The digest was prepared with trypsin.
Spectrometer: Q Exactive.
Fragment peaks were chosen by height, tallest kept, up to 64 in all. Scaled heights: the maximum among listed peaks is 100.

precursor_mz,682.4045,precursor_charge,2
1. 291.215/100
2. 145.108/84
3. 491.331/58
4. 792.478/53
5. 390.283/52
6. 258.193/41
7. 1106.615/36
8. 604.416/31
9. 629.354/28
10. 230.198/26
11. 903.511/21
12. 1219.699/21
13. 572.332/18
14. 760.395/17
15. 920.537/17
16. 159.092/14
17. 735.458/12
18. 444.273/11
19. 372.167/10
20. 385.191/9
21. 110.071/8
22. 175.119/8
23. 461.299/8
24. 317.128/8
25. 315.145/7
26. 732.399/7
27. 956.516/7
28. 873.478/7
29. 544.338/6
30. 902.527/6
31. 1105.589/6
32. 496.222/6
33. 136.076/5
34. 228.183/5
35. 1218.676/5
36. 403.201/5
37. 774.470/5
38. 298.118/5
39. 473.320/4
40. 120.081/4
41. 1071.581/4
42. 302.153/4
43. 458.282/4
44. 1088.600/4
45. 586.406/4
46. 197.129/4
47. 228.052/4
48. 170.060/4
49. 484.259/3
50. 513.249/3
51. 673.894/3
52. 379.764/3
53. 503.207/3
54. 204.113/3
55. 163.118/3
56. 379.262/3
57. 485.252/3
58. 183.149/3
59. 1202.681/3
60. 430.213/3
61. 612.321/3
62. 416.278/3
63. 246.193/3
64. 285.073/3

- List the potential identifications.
  (+144.10)-IWQGMLTVK(+144.10), probability 0.99

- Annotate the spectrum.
  y1+ = 291.215, y2+ = 390.283, y3+ = 491.331, y4+ = 604.416, y5+ = 735.458, y6+ = 792.478, y7+ = 920.537, y8+ = 1106.615, b1+ = 258.193, b2+ = 444.273, b3+ = 572.332, b4+ = 629.354, b5+ = 760.395, b6+ = 873.478, y3-H2O+ = 473.320, y4-H2O+ = 586.406, y6-H2O+ = 774.470, y7-H2O+ = 902.527, y7-NH3+ = 903.511, y8-H2O+ = 1088.600, b4-NH3+ = 612.321, b7-H2O+ = 956.516, a1+ = 230.198, a2+ = 416.278, a3+ = 544.338, a5+ = 732.399, p-NH3++ = 673.894, int. GML = 302.153, int. WQ = 315.145, int. QGM = 317.128, int. WQG = 372.167, int. GMLT = 403.201, int. QGML = 430.213, int. WQGM = 503.207, immonium W = 159.092, intact tag = 145.108

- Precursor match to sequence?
  m/z (calc) = 682.4041; error = +0.5 ppm.

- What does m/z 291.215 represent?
  The ion observed at m/z 291.215 is y1+. It represents the last residue (K), charge 1+.